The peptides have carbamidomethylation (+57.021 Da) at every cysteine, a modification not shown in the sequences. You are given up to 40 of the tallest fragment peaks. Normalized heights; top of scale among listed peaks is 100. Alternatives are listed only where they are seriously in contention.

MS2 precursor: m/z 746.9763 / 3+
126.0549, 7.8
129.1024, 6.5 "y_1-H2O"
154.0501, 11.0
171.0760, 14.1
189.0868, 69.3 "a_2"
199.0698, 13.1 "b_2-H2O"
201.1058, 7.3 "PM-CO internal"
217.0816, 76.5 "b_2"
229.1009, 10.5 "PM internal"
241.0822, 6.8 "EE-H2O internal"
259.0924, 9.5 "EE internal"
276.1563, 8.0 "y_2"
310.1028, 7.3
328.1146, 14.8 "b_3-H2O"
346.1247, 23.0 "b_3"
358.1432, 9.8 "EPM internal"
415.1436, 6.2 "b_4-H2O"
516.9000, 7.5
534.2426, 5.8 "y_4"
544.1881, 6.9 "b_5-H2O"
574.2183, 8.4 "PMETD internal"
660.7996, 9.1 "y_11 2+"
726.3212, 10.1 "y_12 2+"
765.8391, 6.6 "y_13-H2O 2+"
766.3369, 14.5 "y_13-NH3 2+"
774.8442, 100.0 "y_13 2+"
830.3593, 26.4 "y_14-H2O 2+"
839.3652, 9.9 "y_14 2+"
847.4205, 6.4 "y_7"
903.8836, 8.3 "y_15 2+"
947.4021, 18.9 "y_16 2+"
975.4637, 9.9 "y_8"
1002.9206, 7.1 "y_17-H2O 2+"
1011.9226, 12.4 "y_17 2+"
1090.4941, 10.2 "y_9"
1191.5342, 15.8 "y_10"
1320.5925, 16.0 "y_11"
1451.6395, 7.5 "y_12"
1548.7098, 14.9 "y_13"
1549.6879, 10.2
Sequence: SEESEEPMETDQNAKEEEK, 99%
Molecular formula: C88H139N23O43S
Calculated monoisotopic mass: 2237.9118 Da
Explained intensity: 91%
Bond coverage: 13 of 18
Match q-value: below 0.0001
Order taken from the database: S1-E2, N13-K15, E18-K19

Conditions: Species listed for the study: Homo sapiens and Mus musculus. The sample: strain: C57BL/6; material: cerebellum; genotype: Sacs knockout; extract: whole tissue lysate (8 M urea); method: Orbitrap Exploris 480. Enzymatic digestion was performed using trypsin. Peptide fragmentation: HCD.